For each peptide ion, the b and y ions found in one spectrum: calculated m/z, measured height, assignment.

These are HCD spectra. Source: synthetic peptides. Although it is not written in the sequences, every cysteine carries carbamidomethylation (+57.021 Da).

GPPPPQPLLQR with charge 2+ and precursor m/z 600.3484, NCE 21
```text
155.081 = 270 b2
252.134 = 180 b3
349.187 = 50 b4
474.785 = 40 y8(2+)
523.311 = 999 y9(2+)
571.838 = 20 y10(2+)
574.298 = 40 b6
626.398 = 40 y5
784.435 = 20 b8
851.510 = 70 y7
948.562 = 330 y8
1045.615 = 400 y9
```

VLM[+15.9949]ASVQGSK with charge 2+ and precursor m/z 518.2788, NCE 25
```text
147.113 = 30 y1
213.160 = 450 b2
234.145 = 20 y2
291.166 = 100 y3
360.195 = 230 b3
412.203 = 579 y8(2+)
419.225 = 60 y4
431.232 = 60 b4
468.745 = 639 y9(2+)
605.325 = 250 y6
617.333 = 10 b6
676.362 = 669 y7
745.391 = 20 b7
823.398 = 999 y8
936.482 = 60 y9
```

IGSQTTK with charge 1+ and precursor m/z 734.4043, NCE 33
```text
147.113 = 300 y1
171.113 = 180 b2
248.160 = 360 y2
258.145 = 170 b3
349.208 = 999 y3
386.203 = 250 b4
477.267 = 210 y4
487.251 = 180 b5
564.299 = 519 y5
588.299 = 80 b6
621.320 = 649 y6
```

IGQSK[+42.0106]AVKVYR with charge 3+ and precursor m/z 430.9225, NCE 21
```text
171.113 = 50 b2
299.171 = 10 b3
437.251 = 10 y3
453.282 = 10 y7(2+)
496.798 = 130 y8(2+)
560.827 = 200 y9(2+)
565.346 = 10 y4
589.338 = 999 y10(2+)
735.451 = 10 y6
```

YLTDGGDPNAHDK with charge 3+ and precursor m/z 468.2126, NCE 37
```text
147.113 = 120 y1
262.140 = 220 y2
277.155 = 170 b2
341.169 = 390 y6(2+)
378.202 = 20 b3
398.683 = 30 y7(2+)
399.199 = 400 y3
427.194 = 30 y8(2+)
455.704 = 60 y9(2+)
470.236 = 250 y4
513.218 = 40 y10(2+)
584.279 = 210 y5
681.331 = 999 y6
796.358 = 40 y7
853.380 = 50 y8
910.401 = 190 y9
1025.428 = 80 y10
```

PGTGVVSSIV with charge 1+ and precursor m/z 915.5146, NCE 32
```text
155.081 = 90 b2
256.129 = 220 b3
313.151 = 430 b4
412.219 = 999 b5
511.287 = 509 b6
598.320 = 170 b7
685.352 = 240 b8
798.436 = 160 b9
```

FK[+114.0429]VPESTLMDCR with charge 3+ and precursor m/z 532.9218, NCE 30
```text
175.119 = 50 y1
291.112 = 40 y4(2+)
293.671 = 10 b4(2+)
335.150 = 559 y2
347.654 = 40 y5(2+)
358.192 = 50 b5(2+)
390.214 = 80 b2
401.708 = 40 b6(2+)
450.177 = 340 y3
489.282 = 280 b3
581.217 = 999 y4
694.301 = 360 y5
715.377 = 130 b5
795.349 = 90 y6
802.409 = 90 b6
882.381 = 90 y7
903.457 = 210 b7
1016.541 = 20 b8
```

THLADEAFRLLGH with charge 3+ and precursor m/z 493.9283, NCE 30
```text
156.077 = 530 y1
213.098 = 316 y2
239.114 = 999 b2
326.182 = 82 y3
352.198 = 296 b3
407.240 = 41 y7(2+)
423.235 = 41 b4
439.266 = 51 y4
471.761 = 194 y8(2+)
521.259 = 82 b9(2+)
529.275 = 163 y9(2+)
538.262 = 41 b5
564.793 = 489 y10(2+)
577.801 = 61 b10(2+)
595.367 = 61 y5
621.336 = 928 y11(2+)
662.854 = 112 b12(2+)
667.305 = 41 b6
742.436 = 92 y6
813.473 = 82 y7
1057.542 = 102 y9
1128.580 = 41 y10
```

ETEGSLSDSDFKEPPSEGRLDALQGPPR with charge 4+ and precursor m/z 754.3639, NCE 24
```text
231.098 = 104 b2
360.140 = 26 b3
426.246 = 13 y4
530.618 = 324 y15(3+)
554.305 = 13 y5
590.333 = 52 y11(2+)
616.331 = 13 y17(3+)
665.353 = 104 y18(3+)
698.371 = 13 y13(2+)
703.696 = 13 y19(3+)
704.310 = 13 b7
732.706 = 117 y20(3+)
746.897 = 195 y14(2+)
771.049 = 221 y21(3+)
795.423 = 480 y15(2+)
800.059 = 999 y22(3+)
837.754 = 726 y23(3+)
859.945 = 91 y16(2+)
866.765 = 311 y24(3+)
885.772 = 779 y25(3+)
923.992 = 39 y17(2+)
928.786 = 480 y26(3+)
962.469 = 26 y27(3+)
997.526 = 26 y18(2+)
```